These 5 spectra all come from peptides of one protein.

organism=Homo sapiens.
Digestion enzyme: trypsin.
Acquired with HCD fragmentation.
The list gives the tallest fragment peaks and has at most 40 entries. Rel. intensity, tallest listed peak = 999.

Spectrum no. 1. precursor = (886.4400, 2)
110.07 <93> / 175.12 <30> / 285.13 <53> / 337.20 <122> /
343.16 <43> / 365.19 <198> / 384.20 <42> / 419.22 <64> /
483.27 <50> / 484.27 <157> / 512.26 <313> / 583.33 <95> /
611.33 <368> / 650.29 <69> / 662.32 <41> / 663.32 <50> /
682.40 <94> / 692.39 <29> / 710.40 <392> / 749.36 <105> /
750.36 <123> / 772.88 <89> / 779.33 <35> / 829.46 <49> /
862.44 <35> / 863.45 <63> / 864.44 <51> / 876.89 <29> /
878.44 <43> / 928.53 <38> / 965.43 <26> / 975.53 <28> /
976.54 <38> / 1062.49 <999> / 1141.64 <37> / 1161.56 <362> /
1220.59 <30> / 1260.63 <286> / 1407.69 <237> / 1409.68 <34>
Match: GGLHFVVPSVEGSMAER (firm)
Assigned peaks:
110.07 <93> "imm(H)" / 175.12 <30> "y1" / 285.13 <53> "HF internal" / 337.20 <122> "a4" /
343.16 <43> "?" / 365.19 <198> "b4" / 384.20 <42> "?" / 419.22 <64> "?" /
483.27 <50> "HFVV internal" / 484.27 <157> "a5" / 512.26 <313> "b5" / 583.33 <95> "a6" /
611.33 <368> "b6" / 650.29 <69> "y6" / 662.32 <41> "?" / 663.32 <50> "?" /
682.40 <94> "a7" / 692.39 <29> "b7-H2O" / 710.40 <392> "b7" / 749.36 <105> "?" /
750.36 <123> "?" / 772.88 <89> "y14^2+" / 779.33 <35> "y7" / 829.46 <49> "?" /
862.44 <35> "?" / 863.45 <63> "?" / 864.44 <51> "?" / 876.89 <29> "?" /
878.44 <43> "?" / 928.53 <38> "?" / 965.43 <26> "y9" / 975.53 <28> "?" /
976.54 <38> "?" / 1062.49 <999> "y10" / 1141.64 <37> "?" / 1161.56 <362> "y11" /
1220.59 <30> "?" / 1260.63 <286> "y12" / 1407.69 <237> "y13" / 1409.68 <34> "?"

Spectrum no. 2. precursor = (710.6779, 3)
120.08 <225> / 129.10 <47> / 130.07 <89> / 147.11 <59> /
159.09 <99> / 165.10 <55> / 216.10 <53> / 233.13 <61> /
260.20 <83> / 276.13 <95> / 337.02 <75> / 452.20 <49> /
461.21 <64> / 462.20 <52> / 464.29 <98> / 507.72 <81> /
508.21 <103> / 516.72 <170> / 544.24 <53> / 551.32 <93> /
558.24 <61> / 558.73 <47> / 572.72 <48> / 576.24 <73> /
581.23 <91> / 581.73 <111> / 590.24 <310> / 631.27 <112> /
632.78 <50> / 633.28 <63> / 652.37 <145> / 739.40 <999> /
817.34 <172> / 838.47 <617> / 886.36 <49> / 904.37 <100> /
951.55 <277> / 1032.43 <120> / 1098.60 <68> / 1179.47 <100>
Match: FQSHMWSQM(ox)LVSTSGFLK (firm)
Assigned peaks:
120.08 <225> "imm(F)" / 129.10 <47> "y1-H2O" / 130.07 <89> "?" / 147.11 <59> "y1" /
159.09 <99> "imm(W)" / 165.10 <55> "?" / 216.10 <53> "QS internal" / 233.13 <61> "?" /
260.20 <83> "y2" / 276.13 <95> "b2" / 337.02 <75> "?" / 452.20 <49> "?" /
461.21 <64> "?" / 462.20 <52> "?" / 464.29 <98> "y4" / 507.72 <81> "b8-H2O^2+" /
508.21 <103> "b8-NH3^2+" / 516.72 <170> "b8^2+" / 544.24 <53> "?" / 551.32 <93> "y5" /
558.24 <61> "?" / 558.73 <47> "?" / 572.72 <48> "?" / 576.24 <73> "?" /
581.23 <91> "b9-H2O^2+" / 581.73 <111> "b9-NH3^2+" / 590.24 <310> "b9^2+" / 631.27 <112> "b5" /
632.78 <50> "?" / 633.28 <63> "?" / 652.37 <145> "y6" / 739.40 <999> "y7" /
817.34 <172> "b6" / 838.47 <617> "y8" / 886.36 <49> "b7-H2O" / 904.37 <100> "b7" /
951.55 <277> "y9" / 1032.43 <120> "b8" / 1098.60 <68> "y10" / 1179.47 <100> "b9"

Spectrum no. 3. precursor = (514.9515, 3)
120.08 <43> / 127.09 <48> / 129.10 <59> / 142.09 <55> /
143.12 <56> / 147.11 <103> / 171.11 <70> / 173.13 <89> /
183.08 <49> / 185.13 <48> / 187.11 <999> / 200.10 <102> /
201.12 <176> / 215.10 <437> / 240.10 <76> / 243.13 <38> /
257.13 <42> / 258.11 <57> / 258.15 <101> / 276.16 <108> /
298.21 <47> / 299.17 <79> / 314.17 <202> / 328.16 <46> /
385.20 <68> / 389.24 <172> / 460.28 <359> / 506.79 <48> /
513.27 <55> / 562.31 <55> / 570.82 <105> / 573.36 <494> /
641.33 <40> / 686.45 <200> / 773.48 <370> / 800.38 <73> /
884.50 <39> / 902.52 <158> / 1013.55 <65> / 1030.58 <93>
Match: DVVAQQESILALEK (firm)
Assigned peaks:
120.08 <43> "?" / 127.09 <48> "?" / 129.10 <59> "y1-H2O" / 142.09 <55> "?" /
143.12 <56> "VA-CO internal" / 147.11 <103> "y1" / 171.11 <70> "VA internal" / 173.13 <89> "SI-CO internal" /
183.08 <49> "?" / 185.13 <48> "LA internal" / 187.11 <999> "a2" / 200.10 <102> "AQ internal" /
201.12 <176> "SI internal" / 215.10 <437> "b2" / 240.10 <76> "QE-H2O internal" / 243.13 <38> "LE internal" /
257.13 <42> "QQ internal" / 258.11 <57> "QE internal" / 258.15 <101> "y2-H2O" / 276.16 <108> "y2" /
298.21 <47> "ILA internal" / 299.17 <79> "VAQ internal" / 314.17 <202> "b3" / 328.16 <46> "AQQ internal" /
385.20 <68> "b4" / 389.24 <172> "y3" / 460.28 <359> "y4" / 506.79 <48> "y9-H2O^2+" /
513.27 <55> "b5" / 562.31 <55> "?" / 570.82 <105> "y10-H2O^2+" / 573.36 <494> "y5" /
641.33 <40> "b6" / 686.45 <200> "y6" / 773.48 <370> "y7" / 800.38 <73> "?" /
884.50 <39> "y8-H2O" / 902.52 <158> "y8" / 1013.55 <65> "y9-NH3" / 1030.58 <93> "y9"

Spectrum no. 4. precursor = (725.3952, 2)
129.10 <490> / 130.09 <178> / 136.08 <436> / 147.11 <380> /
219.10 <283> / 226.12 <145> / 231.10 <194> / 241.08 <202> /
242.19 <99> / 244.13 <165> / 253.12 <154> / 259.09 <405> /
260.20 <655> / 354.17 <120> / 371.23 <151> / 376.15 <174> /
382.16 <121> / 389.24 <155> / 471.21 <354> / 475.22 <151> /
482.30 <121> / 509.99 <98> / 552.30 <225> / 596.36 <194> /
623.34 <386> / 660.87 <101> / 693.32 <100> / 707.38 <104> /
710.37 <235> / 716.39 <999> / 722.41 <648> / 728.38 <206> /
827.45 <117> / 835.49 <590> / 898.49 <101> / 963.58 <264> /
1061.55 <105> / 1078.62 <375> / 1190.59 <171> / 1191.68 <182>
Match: EELDKIVAYELK (firm)
Assigned peaks:
129.10 <490> "y1-H2O" / 130.09 <178> "y1-NH3" / 136.08 <436> "imm(Y)" / 147.11 <380> "y1" /
219.10 <283> "?" / 226.12 <145> "?" / 231.10 <194> "a2" / 241.08 <202> "b2-H2O" /
242.19 <99> "y2-H2O" / 244.13 <165> "DK internal" / 253.12 <154> "?" / 259.09 <405> "b2" /
260.20 <655> "y2" / 354.17 <120> "b3-H2O" / 371.23 <151> "y3-H2O" / 376.15 <174> "?" /
382.16 <121> "?" / 389.24 <155> "y3" / 471.21 <354> "?" / 475.22 <151> "?" /
482.30 <121> "y8^2+" / 509.99 <98> "?" / 552.30 <225> "y4" / 596.36 <194> "y10^2+" /
623.34 <386> "y5" / 660.87 <101> "y11^2+" / 693.32 <100> "?" / 707.38 <104> "?" /
710.37 <235> "b6-H2O" / 716.39 <999> "p-H2O^2+" / 722.41 <648> "y6" / 728.38 <206> "b6" /
827.45 <117> "b7" / 835.49 <590> "y7" / 898.49 <101> "b8" / 963.58 <264> "y8" /
1061.55 <105> "b9" / 1078.62 <375> "y9" / 1190.59 <171> "b10" / 1191.68 <182> "?"

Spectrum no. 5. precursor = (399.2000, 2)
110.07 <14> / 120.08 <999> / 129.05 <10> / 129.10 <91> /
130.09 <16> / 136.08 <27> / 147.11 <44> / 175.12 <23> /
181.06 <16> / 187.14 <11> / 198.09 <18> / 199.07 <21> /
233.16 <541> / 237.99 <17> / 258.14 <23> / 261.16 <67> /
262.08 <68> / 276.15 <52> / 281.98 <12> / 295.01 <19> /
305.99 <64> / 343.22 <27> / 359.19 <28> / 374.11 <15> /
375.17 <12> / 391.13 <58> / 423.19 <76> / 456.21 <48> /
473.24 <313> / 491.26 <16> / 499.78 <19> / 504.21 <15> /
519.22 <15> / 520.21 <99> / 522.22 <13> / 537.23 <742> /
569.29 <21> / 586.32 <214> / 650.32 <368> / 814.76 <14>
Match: FLNM(ox)EK (good)
Assigned peaks:
110.07 <14> "?" / 120.08 <999> "imm(F)" / 129.05 <10> "?" / 129.10 <91> "y1-H2O" /
130.09 <16> "y1-NH3" / 136.08 <27> "?" / 147.11 <44> "y1" / 175.12 <23> "?" /
181.06 <16> "?" / 187.14 <11> "?" / 198.09 <18> "?" / 199.07 <21> "?" /
233.16 <541> "a2" / 237.99 <17> "?" / 258.14 <23> "y2-H2O" / 261.16 <67> "b2" /
262.08 <68> "NM(ox) internal" / 276.15 <52> "y2" / 281.98 <12> "?" / 295.01 <19> "?" /
305.99 <64> "?" / 343.22 <27> "?" / 359.19 <28> "y3-CH4SO" / 374.11 <15> "?" /
375.17 <12> "LNM(ox) internal" / 391.13 <58> "NM(ox)E internal" / 423.19 <76> "y3" / 456.21 <48> "?" /
473.24 <313> "y4-CH4SO" / 491.26 <16> "?" / 499.78 <19> "?" / 504.21 <15> "LNM(ox)E internal" /
519.22 <15> "y4-H2O" / 520.21 <99> "y4-NH3" / 522.22 <13> "?" / 537.23 <742> "y4" /
569.29 <21> "?" / 586.32 <214> "y5-CH4SO" / 650.32 <368> "y5" / 814.76 <14> "?"

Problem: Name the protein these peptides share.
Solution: Transcription initiation factor TFIID subunit 2 (TAF2, Q6P1X5).

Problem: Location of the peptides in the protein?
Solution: GGLHFVVPSVEGSMAER (157-173), EELDKIVAYELK (397-408), FQSHMWSQMLVSTSGFLK (488-505), DVVAQQESILALEK (658-671), FLNMEK (836-841).

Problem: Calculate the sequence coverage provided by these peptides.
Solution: covered=67; length=1199 residues; coverage=6%